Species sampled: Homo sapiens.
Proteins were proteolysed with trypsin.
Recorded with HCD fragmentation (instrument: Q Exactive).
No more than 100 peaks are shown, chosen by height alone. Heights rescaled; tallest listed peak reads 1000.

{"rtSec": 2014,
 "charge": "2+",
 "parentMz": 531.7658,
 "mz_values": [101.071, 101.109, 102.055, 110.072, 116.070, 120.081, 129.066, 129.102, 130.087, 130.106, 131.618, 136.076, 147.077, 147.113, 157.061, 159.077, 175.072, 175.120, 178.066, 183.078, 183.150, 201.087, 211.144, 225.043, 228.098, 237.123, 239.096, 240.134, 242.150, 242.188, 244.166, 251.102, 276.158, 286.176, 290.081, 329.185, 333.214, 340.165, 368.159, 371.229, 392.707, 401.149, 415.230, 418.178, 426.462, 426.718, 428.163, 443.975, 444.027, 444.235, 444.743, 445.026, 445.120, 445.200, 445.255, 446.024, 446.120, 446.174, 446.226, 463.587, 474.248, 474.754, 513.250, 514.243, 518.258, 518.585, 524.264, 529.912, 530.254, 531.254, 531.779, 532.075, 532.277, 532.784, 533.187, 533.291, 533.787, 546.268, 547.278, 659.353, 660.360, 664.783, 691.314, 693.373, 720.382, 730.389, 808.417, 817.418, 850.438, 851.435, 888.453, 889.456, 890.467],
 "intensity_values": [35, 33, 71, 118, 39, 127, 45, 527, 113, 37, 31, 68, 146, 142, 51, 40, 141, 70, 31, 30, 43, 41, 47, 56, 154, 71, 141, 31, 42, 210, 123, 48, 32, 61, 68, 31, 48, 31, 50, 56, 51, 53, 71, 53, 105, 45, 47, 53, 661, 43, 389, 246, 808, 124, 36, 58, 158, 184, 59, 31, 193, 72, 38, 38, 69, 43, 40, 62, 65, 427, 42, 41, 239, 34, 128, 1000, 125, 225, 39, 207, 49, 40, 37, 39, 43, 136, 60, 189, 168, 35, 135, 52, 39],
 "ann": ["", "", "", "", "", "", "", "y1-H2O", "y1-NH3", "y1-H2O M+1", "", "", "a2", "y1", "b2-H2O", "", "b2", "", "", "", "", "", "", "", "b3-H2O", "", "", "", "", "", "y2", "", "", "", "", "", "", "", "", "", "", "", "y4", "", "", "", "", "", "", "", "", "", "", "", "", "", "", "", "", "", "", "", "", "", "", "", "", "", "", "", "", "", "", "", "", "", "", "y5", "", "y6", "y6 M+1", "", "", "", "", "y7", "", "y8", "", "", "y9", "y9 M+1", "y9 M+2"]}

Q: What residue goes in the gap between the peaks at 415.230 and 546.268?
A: Peak-to-peak difference 131.038; matches methionine (M), residue mass 131.040.

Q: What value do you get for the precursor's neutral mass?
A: 1061.517 Da, where the mass equals 2 times (m/z − 1.00728).

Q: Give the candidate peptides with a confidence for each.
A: SSASAIMGNPK
ID confidence: near certain, 99%
Other candidates: none

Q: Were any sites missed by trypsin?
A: Zero missed sites.

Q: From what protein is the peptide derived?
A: Hemoglobin subunit gamma-2 (HBG2, P69892), residues 50 to 60; number of other genes with the same peptide: 1.

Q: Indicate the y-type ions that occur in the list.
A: y1, y2, y4, y5, y6, y7, y8 and y9.

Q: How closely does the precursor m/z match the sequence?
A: The error is -0.5 ppm relative to the theoretical m/z of 531.7660.